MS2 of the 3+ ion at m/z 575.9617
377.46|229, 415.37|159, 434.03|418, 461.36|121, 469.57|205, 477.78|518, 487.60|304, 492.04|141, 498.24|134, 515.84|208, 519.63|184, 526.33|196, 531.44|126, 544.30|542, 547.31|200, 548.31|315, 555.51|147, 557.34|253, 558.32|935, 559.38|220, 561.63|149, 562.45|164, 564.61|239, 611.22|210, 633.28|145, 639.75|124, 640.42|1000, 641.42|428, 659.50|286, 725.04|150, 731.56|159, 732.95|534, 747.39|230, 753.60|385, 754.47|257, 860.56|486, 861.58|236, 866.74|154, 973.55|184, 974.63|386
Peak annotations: y(5) = 640.42; y(6) +L = 753.60; y(6)^2+ = 377.46; y(7) +L = 866.74; y(7)^2+ = 434.03; y(8)^2+ +E = 498.24; b(7) = 731.56; b(8) +E = 860.56; b(9) +L = 973.55; b(9)^2+ = 487.60; y(5) isotope = 641.42; b(8) isotope = 861.58
Match: DFGQLAVELLDQSYK (confidence 0.99)
Modified residues: none | Theoretical neutral mass: 1724.8621 Da | Precursor mass error: +0.7 ppm | Explained intensity: 36% | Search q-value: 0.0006 | Precursor neutral mass: 1724.863 Da | Order not shown by the fragments: D1-V7, D11-K15

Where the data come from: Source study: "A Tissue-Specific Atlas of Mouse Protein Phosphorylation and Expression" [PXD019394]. Sample from Mus musculus. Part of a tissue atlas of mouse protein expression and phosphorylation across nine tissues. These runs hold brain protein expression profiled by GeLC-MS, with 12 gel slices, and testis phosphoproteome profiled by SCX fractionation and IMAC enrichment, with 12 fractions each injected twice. Peptides were generated by digestion with trypsin. Fragmentation was carried out by CID, with LTQ Orbitrap as the instrument. MS2 resolution: low (0.5 m/z tolerance).